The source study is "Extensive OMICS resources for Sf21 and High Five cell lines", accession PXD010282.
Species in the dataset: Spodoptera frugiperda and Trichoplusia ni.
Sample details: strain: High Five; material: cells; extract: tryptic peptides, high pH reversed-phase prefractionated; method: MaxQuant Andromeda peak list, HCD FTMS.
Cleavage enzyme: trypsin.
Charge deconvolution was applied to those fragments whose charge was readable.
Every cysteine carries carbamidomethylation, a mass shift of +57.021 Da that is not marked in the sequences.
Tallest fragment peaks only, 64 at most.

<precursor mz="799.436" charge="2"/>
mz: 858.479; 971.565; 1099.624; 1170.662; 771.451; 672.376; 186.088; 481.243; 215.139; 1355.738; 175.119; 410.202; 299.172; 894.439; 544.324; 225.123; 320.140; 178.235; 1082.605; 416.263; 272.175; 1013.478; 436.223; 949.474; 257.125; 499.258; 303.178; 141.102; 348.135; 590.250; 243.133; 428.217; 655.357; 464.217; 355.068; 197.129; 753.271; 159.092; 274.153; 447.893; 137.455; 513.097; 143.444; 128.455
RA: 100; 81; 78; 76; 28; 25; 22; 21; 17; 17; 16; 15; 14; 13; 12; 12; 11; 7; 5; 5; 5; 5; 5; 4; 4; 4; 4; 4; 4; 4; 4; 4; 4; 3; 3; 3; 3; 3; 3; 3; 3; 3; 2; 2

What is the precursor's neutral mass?
Result 1596.857 Da; calc: (m/z − 1.00728) × 2.

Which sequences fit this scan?
1. ELGQAQLSVQQLQR (99%)

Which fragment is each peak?
y7+ 858.479
y8+ 971.565
y9+ 1099.624
y10+ 1170.662
y6+ 771.451
y5+ 672.376
internal-GQ 186.088
b5-H2O+ 481.243
a2+ 215.139
y12+ 1355.738
y1+ 175.119
b4-H2O+ 410.202
internal-LGQ 299.172
y4+ 544.324
b2-H2O+ 225.123
y9-NH3+ 1082.605
y3+ 416.263
internal-QQ 257.125
b5+ 499.258
y2+ 303.178
b2+ 243.133
b4+ 428.217
y5-NH3+ 655.357

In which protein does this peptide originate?
Oxysterol-binding protein (LOC118277553, A0A9R0DGE4, Spodoptera frugiperda), residues 1450 to 1463 (not unique: other genes encoding it, 2).

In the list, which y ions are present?
y1, y2, y3, y4, y5, y6, y7, y8, y9, y10 and y12.

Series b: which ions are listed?
b2, b4 and b5.